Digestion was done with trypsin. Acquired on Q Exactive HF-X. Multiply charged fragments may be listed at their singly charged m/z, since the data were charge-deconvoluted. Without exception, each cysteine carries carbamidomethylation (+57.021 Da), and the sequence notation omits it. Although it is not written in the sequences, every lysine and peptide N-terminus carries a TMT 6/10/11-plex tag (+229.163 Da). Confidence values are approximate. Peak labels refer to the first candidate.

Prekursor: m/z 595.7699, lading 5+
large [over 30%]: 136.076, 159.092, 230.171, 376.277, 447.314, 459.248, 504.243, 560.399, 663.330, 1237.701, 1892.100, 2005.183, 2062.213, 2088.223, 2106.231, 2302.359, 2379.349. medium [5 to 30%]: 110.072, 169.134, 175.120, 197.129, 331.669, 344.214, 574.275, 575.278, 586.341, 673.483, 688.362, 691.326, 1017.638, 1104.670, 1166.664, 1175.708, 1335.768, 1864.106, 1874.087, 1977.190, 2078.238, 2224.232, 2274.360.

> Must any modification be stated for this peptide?
Modifications to report: none.

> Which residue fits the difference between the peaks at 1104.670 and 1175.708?
A gap of 71.038 fits alanine (A), residue mass 71.037.

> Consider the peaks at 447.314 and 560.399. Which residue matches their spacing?
The gap equals 113.085 and corresponds to leucine or isoleucine (L/I), which has a residue mass of 113.084.

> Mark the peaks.
169.13 [internal-PV-CO], 197.13 [internal-PV], 230.17 [cleaved tag], 376.28 [y1+], 447.31 [y2+], 560.40 [y3+], 673.48 [y4+], 1017.64 [b5+], 1104.67 [b6+], 1175.71 [b7+], 1864.11 [a11+], 1874.09 [b11-H2O+], 1892.10 [b11+], 1977.19 [a12+], 2005.18 [b12+], 2078.24 [a13+], 2088.22 [b13-H2O+], 2106.23 [b13+], 2274.36 [a15+], 2302.36 [b15+]

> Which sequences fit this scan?
  TTVKESATEEKLTPVLLAK (prob. 99%)

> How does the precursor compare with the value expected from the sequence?
Calculated m/z 595.7700 implies an error of -0.2 ppm.

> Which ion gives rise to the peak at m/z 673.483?
The signal at m/z 673.483 is annotated y4+: the last 4 residues (LLAK), charge 1+.

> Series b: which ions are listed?
b5, b6, b7, b11, b12, b13 and b15.

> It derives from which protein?
Dynactin subunit 2 (DCTN2, Q13561), residues 122 to 140.